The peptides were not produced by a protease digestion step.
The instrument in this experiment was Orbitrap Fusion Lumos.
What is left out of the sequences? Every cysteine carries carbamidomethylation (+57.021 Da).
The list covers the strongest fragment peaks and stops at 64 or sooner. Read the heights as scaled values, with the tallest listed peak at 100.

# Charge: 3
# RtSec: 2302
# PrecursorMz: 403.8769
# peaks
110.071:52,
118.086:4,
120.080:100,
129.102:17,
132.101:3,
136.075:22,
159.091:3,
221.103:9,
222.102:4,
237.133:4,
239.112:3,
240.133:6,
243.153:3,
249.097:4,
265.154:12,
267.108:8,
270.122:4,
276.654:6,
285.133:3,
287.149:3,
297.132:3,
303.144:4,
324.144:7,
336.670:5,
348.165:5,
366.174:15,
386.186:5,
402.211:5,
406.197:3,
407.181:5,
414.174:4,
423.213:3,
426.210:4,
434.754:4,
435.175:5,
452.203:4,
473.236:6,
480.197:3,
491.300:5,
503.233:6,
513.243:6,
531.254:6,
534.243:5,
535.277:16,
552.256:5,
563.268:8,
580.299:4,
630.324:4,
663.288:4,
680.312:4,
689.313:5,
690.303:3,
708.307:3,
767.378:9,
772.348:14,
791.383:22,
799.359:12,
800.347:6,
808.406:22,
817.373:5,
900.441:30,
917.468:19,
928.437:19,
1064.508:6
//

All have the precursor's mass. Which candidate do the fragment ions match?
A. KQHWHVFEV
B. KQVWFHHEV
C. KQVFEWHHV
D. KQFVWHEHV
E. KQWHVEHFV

Answer: E (KQWHVEHFV).

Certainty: 99%
Fragment annotation:
120.080,b2-H2O²⁺
110.071,imm. H
791.383,b6-NH3
808.406,b6
928.437,b7-NH3
366.174,internal HVE
265.154,y2
767.378,y6
563.268,b4-NH3
267.108,internal EH
324.144,internal WH
473.236,b7²⁺
503.233,internal HVEH
513.243,y4-H2O
240.133,b2-NH3
531.254,y4
402.211,y3
552.256,internal WHVE
348.165,internal HVE-H2O
452.203,internal QWH
249.097,internal EH-H2O
118.086,y1
580.299,b4
414.174,internal EHF
237.133,internal HV
630.324,y5
426.210,b3-NH3
159.091,imm. W
285.133,internal HF
239.112,internal EH-CO
423.213,internal WHV